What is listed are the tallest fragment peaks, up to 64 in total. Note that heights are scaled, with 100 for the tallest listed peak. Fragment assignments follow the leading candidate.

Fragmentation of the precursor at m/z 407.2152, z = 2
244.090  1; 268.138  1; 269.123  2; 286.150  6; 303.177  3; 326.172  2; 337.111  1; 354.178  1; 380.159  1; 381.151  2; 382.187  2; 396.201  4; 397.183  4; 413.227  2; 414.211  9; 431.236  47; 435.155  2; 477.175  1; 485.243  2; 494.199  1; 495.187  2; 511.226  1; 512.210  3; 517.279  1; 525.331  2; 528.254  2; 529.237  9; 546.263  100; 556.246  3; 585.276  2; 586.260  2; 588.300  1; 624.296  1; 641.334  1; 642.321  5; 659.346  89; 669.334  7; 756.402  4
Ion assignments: 546.26 (y4), 659.35 (y5), 431.24 (y3), 529.24 (y4-NH3), 414.21 (y3-NH3), 286.15 (y2-NH3), 642.32 (y5-NH3), 756.40 (y6), 303.18 (y2), 528.25 (y4-H2O), 413.23 (y3-H2O), 326.17 (internal PID), 244.09 (internal DQ), 641.33 (y5-H2O)
Call: GPIDQQR (prob. 0.99)
Mods: none
Theoretical neutral mass: 812.4141 Da
Mass error: +2.2 ppm
Explained intensity: 85%
Measured neutral mass: 812.416 Da
Stretches of unproven order: Q6-R7

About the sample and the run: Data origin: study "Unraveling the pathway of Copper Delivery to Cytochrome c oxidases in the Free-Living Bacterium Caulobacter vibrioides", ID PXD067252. Organism(s): Caulobacter vibrioides NA1000. The sample was digested using trypsin. Data acquired on timsTOF Pro.